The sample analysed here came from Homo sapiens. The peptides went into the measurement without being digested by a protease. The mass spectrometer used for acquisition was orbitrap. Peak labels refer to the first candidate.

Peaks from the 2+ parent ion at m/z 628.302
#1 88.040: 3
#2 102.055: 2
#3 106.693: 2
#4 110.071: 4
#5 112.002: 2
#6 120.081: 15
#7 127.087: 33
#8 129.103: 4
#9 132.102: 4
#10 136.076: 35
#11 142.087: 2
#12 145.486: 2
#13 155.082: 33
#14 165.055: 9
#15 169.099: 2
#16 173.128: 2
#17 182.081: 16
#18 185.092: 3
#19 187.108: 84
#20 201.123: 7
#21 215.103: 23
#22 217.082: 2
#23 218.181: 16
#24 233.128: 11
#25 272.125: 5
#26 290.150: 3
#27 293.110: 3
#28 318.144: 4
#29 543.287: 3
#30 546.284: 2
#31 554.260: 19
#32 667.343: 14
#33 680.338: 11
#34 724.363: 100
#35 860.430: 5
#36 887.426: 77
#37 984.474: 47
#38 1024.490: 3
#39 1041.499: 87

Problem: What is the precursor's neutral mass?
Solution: The calculation (m/z − 1.00728) × 2 returns 1254.589 Da.

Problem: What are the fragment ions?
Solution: y1 182.081, y4 554.260, y5 667.343, y6 724.363, y7 887.426, y8 984.474, y9 1041.499, b2 215.103, b3 272.125, y2-H2O 293.110, a1 88.040, a2 187.108, int(GP-CO) 127.087, int(GP) 155.082, int(SE) 217.082, int(GPY) 318.144, immonium E 102.055, immonium Y 136.076

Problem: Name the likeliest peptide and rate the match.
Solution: DVGPYGIRSEY (prob. 0.99)

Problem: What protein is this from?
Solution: Nucleosome-remodeling factor subunit BPTF (BPTF, Q12830), residues 1952 to 1962.

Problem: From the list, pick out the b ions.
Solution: b2 and b3.

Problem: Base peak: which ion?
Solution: m/z 724.363 is labelled y6, which refers to the last 6 residues (GIRSEY), charge 1+.